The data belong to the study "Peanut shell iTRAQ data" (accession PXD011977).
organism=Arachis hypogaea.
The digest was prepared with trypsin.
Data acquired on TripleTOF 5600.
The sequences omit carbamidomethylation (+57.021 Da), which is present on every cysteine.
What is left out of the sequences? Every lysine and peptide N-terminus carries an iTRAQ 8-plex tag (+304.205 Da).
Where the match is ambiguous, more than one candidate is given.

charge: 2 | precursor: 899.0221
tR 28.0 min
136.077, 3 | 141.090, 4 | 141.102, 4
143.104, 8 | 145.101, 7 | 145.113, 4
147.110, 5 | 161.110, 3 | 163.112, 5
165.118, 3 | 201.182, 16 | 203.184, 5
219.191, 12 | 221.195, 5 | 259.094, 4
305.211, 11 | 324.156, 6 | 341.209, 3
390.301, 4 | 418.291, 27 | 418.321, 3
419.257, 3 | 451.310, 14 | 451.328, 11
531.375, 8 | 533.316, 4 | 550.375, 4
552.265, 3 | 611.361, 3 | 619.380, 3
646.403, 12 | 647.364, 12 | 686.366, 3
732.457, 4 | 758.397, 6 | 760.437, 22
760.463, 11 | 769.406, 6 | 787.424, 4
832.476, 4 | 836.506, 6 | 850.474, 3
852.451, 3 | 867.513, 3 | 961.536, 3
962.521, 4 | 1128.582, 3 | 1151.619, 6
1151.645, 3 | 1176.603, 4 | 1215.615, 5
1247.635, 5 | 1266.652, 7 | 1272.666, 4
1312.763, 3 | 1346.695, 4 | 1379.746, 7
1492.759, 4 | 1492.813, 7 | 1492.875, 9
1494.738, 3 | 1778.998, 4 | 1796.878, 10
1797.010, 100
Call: IIDWENTAVK
P(correct): 0.99
Molecular formula: C68[13C]14H133N19[15N]2O23
Calculated monoisotopic mass: 1796.0294 Da
Bond coverage: 8 of 9
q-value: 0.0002
Order taken from the database: N6-T7
Peaks accounted for:
| m/z | ion |
|---|---|
| 305.211 | cleaved tag |
| 390.301 | a1 |
| 418.291 | b1 |
| 451.310 | y1 |
| 531.375 | b2 |
| 550.375 | y2 |
| 646.403 | b3 |
| 832.476 | b4 |
| 836.506 | y5 |
| 961.536 | b5 |
| 1151.645 | y7 |
| 1176.603 | b7 |
| 1247.635 | b8 |
| 1266.652 | y8 |
| 1346.695 | b9 |
| 1379.746 | y9 |
| 1797.010 | parent |